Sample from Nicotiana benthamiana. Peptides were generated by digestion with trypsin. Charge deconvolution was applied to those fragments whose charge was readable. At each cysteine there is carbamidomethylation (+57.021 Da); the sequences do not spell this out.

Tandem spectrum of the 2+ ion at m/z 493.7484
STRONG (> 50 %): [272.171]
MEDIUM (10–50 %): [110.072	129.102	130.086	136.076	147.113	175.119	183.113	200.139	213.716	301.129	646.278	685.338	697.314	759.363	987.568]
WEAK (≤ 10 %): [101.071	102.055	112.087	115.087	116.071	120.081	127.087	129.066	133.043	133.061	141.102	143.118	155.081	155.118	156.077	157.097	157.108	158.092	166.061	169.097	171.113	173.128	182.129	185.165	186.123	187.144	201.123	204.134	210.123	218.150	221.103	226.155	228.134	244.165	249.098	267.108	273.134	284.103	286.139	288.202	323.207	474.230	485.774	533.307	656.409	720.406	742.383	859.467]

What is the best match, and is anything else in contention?
QVLGDSDPR 95%

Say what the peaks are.
y2 (272.171), y1 (175.119), a2 (200.139), b7-H2O (697.314), y6 (646.278), y7 (759.363), a1 (101.071), b2-H2O (210.123), b2 (228.134), y1-NH3 (158.092), imm(R-NH3) (112.087), internal LGD (286.139), y1-H2O (157.108), y4 (474.230), b3-H2O (323.207)

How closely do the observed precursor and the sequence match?
Referenced to the computed m/z of 493.7487, the error is -0.6 ppm.